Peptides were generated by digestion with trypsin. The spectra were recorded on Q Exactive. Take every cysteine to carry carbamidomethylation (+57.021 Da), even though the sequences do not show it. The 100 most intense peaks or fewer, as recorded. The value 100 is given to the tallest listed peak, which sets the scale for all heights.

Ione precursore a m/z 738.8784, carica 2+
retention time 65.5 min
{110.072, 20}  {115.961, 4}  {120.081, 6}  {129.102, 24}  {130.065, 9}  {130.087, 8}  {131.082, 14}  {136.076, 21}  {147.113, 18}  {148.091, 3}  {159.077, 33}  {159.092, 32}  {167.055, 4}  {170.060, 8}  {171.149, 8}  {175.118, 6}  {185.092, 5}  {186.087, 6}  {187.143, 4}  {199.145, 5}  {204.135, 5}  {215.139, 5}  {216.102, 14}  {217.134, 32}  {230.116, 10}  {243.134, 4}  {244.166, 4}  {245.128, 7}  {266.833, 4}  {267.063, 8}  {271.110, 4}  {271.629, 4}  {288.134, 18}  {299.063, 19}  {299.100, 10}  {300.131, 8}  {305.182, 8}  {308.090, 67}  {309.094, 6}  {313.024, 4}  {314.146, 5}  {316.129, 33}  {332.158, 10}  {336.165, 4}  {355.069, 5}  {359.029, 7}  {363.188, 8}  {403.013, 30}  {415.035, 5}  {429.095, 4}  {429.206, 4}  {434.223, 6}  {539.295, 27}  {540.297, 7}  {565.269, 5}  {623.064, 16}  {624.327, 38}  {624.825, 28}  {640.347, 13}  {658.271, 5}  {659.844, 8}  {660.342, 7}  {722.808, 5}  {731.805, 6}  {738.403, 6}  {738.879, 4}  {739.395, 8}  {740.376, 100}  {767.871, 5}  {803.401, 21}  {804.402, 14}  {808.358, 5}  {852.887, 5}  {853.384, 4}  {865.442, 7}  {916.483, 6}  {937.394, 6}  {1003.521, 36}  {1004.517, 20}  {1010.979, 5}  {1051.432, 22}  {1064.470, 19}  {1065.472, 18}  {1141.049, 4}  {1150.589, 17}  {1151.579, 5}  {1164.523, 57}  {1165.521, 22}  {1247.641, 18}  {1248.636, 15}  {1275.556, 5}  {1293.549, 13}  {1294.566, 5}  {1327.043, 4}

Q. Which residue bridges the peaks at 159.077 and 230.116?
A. The interval measures 71.039 and matches alanine (A), residue mass 71.037.

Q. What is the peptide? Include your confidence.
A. SAAPFSLYTPHTGK
Conf.: secure, 99%

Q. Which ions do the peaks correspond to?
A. 110.072 -> imm(H), 120.081 -> imm(F), 129.102 -> y1-H2O, 130.087 -> y1-NH3, 131.082 -> a2, 136.076 -> imm(Y), 147.113 -> y1, 159.077 -> b2, 204.135 -> y2, 230.116 -> b3, 305.182 -> y3, 336.165 -> TPH internal, 539.295 -> y5, 540.297 -> y5 isotope, 624.327 -> y11++, 624.825 -> y11++ isotope, 640.347 -> y6, 659.844 -> y12++, 660.342 -> y12++ isotope, 738.879 -> p++, 803.401 -> y7, 804.402 -> y7 isotope, 916.483 -> y8, 1003.521 -> y9, 1004.517 -> y9 isotope, 1150.589 -> y10, 1247.641 -> y11, 1248.636 -> y11 isotope